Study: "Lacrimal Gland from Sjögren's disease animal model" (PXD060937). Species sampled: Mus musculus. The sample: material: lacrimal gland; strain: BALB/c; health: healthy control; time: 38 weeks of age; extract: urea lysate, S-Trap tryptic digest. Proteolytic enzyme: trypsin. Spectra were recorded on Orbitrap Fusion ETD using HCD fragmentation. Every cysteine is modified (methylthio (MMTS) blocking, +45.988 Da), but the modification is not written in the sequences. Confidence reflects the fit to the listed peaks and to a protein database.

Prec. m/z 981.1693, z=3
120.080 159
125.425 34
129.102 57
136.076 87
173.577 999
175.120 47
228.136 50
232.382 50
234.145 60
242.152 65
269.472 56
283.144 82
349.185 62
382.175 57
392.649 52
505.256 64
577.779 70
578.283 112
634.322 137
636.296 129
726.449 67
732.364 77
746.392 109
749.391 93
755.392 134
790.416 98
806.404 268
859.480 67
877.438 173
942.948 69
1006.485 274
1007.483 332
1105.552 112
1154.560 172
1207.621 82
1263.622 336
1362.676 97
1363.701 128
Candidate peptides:
1. QPPGQQLEEFLQLAVGTVEAGLASESSR, 90%
Elemental formula: C127H205N35O45
Calculated mass: 2940.4829 Da
Explained intensity: 48%
Bonds covered: 12 of 27
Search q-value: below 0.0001
From protein: MMS19 nucleotide excision repair protein homolog (Mms19, Q9D071)
Residues: 769-796
Taxon: Mus musculus
Order not shown by the fragments: Q1-L7, L11-A14, G16-T17, G21-L22, A23-E25
Identified fragments: 175.120 is y1; 349.185 is y3; 636.296 is y6; 806.404 is y8; 877.438 is y9; 1006.485 is y10; 1105.552 is y11; 1263.622 is y13; 1362.676 is y14; 749.391 is b7; 1007.483 is b9; 1154.560 is b10; 732.364 is b7-NH3; 228.136 is internal AVG; 242.152 is internal QL; 120.080 is imm(F)